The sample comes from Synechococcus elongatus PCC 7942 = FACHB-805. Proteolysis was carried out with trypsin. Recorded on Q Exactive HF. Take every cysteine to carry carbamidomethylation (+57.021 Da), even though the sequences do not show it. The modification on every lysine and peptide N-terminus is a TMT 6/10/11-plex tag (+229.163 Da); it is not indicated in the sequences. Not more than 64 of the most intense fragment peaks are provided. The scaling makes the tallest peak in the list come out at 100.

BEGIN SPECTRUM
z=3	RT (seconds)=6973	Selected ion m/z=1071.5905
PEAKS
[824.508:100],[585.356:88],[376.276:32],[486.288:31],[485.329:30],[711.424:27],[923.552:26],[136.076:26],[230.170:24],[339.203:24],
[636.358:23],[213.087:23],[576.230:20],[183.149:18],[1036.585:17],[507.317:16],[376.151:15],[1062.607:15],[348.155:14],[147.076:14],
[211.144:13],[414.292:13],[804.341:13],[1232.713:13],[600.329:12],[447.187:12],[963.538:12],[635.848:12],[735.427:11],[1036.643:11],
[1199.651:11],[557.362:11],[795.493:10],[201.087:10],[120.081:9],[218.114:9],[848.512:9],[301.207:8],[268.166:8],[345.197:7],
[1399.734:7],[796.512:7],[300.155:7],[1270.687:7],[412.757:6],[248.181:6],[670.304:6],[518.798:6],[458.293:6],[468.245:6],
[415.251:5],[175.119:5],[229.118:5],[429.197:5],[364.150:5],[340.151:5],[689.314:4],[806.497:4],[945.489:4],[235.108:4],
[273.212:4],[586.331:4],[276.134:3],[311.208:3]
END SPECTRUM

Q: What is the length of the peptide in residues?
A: Its length is 26 residues.

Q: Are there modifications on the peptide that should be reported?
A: No reportable modification.

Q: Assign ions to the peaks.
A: 376.276: y1+ +K, 507.317: y2+ +M, 636.358: y3+ +E, 735.427: y4+ +V, 848.512: y5+ +L, 963.538: y6+ +D, 1062.607: y7+ +V, 1232.713: y9+ +GI, 301.207: b1+ +A, 415.251: b2+ +N, 486.288: b3+ +A, 585.356: b4+ +V, 795.493: b6+ +PI, 923.552: b7+ +Q, 1036.643: b8+ +I, 273.212: a1+, 458.293: a3+, 557.362: a4+, 268.166: internal-AVP, 339.203: internal-PIQ, 468.245: internal-PIGAE, 120.081: Imm-F, 230.170: tag ion

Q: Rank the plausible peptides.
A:
1. ANAVPIQIPIGAESDFQGIVDLVEMK: 0.99
Probable second peptide in the scan: AIAPELPDYAELDAILAQ, charge 2, m/z 1071.58; its peaks: 147.076: y1+, 218.114: y2+, 414.292: b2+, 485.329: b3+, 711.424: b5+, 824.508: b6+, 1036.585: b8+, 1199.651: b9+, 1270.687: b10+, 1399.734: b11+